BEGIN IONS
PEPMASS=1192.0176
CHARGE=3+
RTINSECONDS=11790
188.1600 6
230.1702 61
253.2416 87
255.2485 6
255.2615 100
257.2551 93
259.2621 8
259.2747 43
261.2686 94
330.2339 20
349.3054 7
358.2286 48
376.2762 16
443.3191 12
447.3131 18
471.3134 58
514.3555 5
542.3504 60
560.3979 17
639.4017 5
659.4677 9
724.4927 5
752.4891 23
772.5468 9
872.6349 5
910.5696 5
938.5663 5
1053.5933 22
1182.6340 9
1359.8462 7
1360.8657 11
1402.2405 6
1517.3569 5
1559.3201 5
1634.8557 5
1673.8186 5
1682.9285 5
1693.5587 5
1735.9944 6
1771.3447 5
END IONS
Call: (+229.16)-QLAPIWDELGEK(+229.16)FNDK(+229.16)DDIVIAK(+229.16)
Estimated confidence: very strong, 99%
Other contenders: nothing close
Precursor error: +1.2 ppm | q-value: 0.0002 | Observed mass: 3573.031 Da | Order taken from the database: L9-K12, F13-D18
Marked peaks:
376.2762: y1
447.3131: y2
560.3979: y3
659.4677: y4
330.2339: y4++
772.5468: y5
1735.9944: y11
358.2286: b1
471.3134: b2
542.3504: b3
639.4017: b4
752.4891: b5
938.5663: b6
1053.5933: b7
1182.6340: b8
443.3191: a2
514.3555: a3
724.4927: a5
910.5696: a6
230.1702: cleaved tag

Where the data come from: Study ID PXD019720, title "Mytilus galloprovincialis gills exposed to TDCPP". The specimen is from Mytilus galloprovincialis. Sample conditions: run type: fraction series; material: gills; mixed conditions: control, solvent control (acetone) and TDCPP 10 µg/L at 7 and 28 days; extract: high pH reversed-phase peptide fraction; fraction: fraction 7. The peptides come from proteins digested with trypsin. Acquisition instrument: LTQ Orbitrap Elite.